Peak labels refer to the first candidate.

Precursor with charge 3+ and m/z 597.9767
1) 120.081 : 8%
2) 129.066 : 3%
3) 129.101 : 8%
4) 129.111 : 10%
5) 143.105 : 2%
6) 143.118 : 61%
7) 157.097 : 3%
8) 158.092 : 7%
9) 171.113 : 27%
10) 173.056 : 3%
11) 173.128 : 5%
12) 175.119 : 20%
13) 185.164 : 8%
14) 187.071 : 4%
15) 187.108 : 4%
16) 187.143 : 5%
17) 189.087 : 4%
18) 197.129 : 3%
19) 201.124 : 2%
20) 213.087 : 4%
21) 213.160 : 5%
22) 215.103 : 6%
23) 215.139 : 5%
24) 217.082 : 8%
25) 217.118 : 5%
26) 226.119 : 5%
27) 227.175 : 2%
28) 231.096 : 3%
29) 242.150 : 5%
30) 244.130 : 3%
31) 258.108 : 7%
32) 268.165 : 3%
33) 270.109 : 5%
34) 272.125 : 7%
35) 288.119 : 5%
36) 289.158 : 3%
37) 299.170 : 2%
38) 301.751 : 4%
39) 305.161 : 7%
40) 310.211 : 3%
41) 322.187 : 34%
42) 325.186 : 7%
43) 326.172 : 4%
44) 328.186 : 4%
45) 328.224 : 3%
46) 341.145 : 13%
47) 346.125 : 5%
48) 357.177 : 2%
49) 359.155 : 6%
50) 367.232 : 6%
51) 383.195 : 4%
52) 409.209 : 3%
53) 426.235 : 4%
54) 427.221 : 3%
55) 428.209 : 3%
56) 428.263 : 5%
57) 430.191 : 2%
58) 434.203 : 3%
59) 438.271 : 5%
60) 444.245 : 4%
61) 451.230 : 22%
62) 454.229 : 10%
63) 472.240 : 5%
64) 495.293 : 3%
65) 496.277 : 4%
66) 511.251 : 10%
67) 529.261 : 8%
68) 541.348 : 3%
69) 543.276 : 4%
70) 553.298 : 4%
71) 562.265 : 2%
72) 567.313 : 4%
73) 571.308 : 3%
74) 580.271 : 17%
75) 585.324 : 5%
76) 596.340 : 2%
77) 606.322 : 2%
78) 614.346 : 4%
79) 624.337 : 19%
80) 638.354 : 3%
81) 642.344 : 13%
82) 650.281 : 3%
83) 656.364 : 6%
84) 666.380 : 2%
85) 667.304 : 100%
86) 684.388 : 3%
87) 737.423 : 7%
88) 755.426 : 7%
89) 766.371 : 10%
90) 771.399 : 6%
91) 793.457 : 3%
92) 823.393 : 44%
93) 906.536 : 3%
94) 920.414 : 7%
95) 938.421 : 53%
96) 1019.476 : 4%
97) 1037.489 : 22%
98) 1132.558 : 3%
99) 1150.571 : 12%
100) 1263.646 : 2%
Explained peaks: y1 +R (175.119) | y2 +F (322.187) | y3 +E (451.230) | y3^2+ (226.119) | y4 +E (580.271) | y5 +S (667.304) | y6 +V (766.371) | y7 +G (823.393) | y8 +D (938.421) | y9 +V (1037.489) | y10 +L (1150.571) | y11 +I (1263.646) | b2 +AV (171.113) | b3 +A (242.150) | b4 +G (299.170) | b5 +E (428.209) | b6 +T (529.261) | b7 +I (642.344) | b8 +L (755.426) | y1-17 (158.092) | y2-17 (305.161) | y3-17 (434.203) | y4-18 (562.265) | y5-17 (650.281) | y8-18 (920.414) | y9-18 (1019.476) | y10-18 (1132.558) | b6-18 (511.251) | b7-18 (624.337) | b8-18 (737.423) | a2 (143.118) | a7 (614.346) | internal-AG (129.066) | internal-GV-28 (129.101) | internal-GV (157.097) | internal-DG (173.056) | internal-LV-28 (185.164) | internal-GE (187.071) | internal-VS (187.108) | internal-TI-28 (187.143) | internal-SE-28 (189.087) | internal-TI-18 (197.129) | internal-ET-18 (213.087) | internal-LV (213.160) | internal-VD (215.103) | internal-TI (215.139) | internal-SE (217.082) | internal-IL (227.175) | internal-ET (231.096) | internal-GVS (244.130) | internal-AGE (258.108) | internal-GET-18 (270.109) | internal-VDG (272.125) | internal-GET (288.119) | internal-TIL-18 (310.211) | internal-LVD (328.186) | internal-TIL (328.224) | internal-SEE (346.125) | internal-VAGE (357.177) | internal-AGET (359.155) | imm. F (120.081)
Peptide call: AVAGETILVDGVSEEFR
Posterior probability: 99%
Alternative assignments: -
PTMs: none | Formula: C78H126N20O28 | Error: +1.8 ppm | Protein: Tenascin-R (TNR, Q92752) | Measured neutral mass: 1790.908 Da | Termini: one end was not made by the enzyme | Residues the ladder does not order: A1-V2

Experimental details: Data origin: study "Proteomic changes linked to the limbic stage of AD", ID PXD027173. The material is from Homo sapiens. Experimental condition: material: brain tissue, entorhinal cortex; clinical group: Alzheimer's disease (Braak stage III-IV); extract: NAS-d3 chemical acetylation, unenriched peptides (global proteome and acetylome). The peptides result from digestion with trypsin. The measurements used Q Exactive HF as the mass spectrometer and HCD for fragmentation.